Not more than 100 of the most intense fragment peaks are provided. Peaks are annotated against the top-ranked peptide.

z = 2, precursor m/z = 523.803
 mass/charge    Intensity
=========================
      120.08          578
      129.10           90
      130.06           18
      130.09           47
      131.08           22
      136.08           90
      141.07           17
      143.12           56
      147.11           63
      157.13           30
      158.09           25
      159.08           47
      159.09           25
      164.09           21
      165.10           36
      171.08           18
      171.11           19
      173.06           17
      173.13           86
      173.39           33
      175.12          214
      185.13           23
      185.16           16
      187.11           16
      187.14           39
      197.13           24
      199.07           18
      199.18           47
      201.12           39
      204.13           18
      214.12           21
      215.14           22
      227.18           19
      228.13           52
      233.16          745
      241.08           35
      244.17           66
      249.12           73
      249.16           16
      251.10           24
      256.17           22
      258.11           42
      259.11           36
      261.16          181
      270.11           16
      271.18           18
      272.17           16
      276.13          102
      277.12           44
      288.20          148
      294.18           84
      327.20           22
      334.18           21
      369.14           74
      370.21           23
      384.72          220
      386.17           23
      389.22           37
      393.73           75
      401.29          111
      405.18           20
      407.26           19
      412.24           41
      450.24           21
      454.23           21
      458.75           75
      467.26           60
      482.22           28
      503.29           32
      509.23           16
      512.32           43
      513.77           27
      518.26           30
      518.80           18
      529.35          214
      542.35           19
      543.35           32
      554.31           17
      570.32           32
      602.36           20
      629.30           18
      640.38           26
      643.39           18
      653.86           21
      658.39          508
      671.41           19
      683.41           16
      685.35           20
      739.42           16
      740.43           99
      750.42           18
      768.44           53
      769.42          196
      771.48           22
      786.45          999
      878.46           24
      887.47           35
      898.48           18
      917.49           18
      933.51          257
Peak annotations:
175.12	y1 +R
288.20	y2 +L
401.29	y3 +I
529.35	y4 +Q
658.39	y5 +E
786.45	y6 +Q
393.73	y6^2
933.51	y7 +F
467.26	y7^2
261.16	b2 +LF
389.22	b3 +Q
518.26	b4 +E
158.09	y1-17
271.18	y2-17
512.32	y4-17
640.38	y5-18
768.44	y6-18
769.42	y6-17
384.72	y6-18^2
458.75	y7-17^2
629.30	b5-17
233.16	a2
199.18	int(IL-28)
227.18	int(IL)
258.11	int(QE)
276.13	int(FQ)
386.17	int(QEQ)
405.18	int(FQE)
120.08	immonium F
Possible peptides:
* LFQEQILR - 99%
Modified residues: none
Intensity explained: 69%
Bonds covered: 7 of 7
Measured neutral mass: 1045.591 Da
Residues the ladder does not order: none

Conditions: Conditions of this sample: organism: human gut microbiota; material: fecal microbes (stool). Proteolysis: trypsin. The peptide ions were fragmented by HCD; the mass spectrometer was Orbitrap Fusion.